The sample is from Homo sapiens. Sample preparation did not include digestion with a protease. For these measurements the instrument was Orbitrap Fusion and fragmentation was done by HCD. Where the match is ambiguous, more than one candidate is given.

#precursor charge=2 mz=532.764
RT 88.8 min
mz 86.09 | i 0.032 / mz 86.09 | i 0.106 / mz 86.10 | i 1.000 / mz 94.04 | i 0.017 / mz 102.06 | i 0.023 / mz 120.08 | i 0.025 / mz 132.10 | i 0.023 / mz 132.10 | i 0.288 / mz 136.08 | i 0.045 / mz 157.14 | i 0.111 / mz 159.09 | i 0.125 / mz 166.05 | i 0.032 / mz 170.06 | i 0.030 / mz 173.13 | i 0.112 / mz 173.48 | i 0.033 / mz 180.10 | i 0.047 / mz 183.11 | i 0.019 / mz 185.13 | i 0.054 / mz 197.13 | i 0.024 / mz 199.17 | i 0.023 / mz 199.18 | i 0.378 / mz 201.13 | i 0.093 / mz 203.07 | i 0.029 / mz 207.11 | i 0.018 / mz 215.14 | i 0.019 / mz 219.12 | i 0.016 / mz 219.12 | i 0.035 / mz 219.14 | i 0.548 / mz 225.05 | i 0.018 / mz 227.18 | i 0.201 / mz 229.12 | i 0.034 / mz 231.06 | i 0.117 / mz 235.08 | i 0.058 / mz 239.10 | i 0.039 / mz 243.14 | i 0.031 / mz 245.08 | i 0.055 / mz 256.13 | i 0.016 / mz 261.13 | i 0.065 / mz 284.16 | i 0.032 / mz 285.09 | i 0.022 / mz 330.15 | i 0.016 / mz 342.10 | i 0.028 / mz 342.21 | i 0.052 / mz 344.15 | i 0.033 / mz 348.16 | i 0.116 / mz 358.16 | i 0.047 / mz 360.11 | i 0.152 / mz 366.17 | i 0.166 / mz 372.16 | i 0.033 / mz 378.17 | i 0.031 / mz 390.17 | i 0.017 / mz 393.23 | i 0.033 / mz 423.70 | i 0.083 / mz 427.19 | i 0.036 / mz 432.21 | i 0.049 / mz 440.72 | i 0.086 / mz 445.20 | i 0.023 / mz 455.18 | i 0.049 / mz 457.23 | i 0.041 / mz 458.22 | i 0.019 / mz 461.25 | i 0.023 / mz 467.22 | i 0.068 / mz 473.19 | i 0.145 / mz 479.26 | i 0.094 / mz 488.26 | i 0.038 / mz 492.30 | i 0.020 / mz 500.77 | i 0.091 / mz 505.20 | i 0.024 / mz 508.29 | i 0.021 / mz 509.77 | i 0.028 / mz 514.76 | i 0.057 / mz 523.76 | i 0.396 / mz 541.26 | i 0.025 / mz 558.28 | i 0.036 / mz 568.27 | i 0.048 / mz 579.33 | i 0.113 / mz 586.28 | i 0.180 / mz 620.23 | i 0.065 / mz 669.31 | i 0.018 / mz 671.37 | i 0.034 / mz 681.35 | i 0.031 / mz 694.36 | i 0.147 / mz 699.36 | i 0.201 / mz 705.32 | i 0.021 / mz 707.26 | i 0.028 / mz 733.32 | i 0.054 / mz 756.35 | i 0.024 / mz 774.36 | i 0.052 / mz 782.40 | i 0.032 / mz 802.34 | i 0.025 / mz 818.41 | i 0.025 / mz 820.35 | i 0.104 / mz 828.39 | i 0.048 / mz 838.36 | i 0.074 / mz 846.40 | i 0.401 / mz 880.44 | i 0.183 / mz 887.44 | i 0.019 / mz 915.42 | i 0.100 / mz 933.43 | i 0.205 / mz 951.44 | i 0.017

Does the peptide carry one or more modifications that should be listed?
Yes, it has oxidation on M7.

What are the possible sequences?
LLDDELM(ox)SL, almost certain

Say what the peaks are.
86.10,imm(L/I)
102.06,imm(E)
132.10,y1
199.18,a2
201.13,y2-H2O
203.07,internal DD-CO
215.14,internal EL-CO
219.14,y2
227.18,b2
229.12,internal LD
231.06,internal DD
235.08,internal M(ox)S
243.14,internal EL
245.08,internal DE
261.13,internal LM(ox)
342.10,internal DDE-H2O
342.21,b3
344.15,internal LDD
348.16,y3-H2O
358.16,internal DEL
360.11,internal DDE
366.17,y3
372.16,internal ELM(ox)-H2O
390.17,internal ELM(ox)
457.23,b4
461.25,y4-H2O
473.19,internal LDDE
479.26,y4
500.77,precursor-CH4SO 2+
505.20,internal DELM(ox)
523.76,precursor-H2O 2+
558.28,a5
568.27,b5-H2O
586.28,b5
671.37,a6
681.35,b6-H2O
699.36,b6
705.32,y6-H2O
774.36,y7-CH4SO
782.40,b7-CH4SO
818.41,a7
820.35,y7-H2O
828.39,b7-H2O
838.36,y7
846.40,b7
887.44,y8-CH4SO
915.42,b8-H2O
933.43,b8
951.44,y8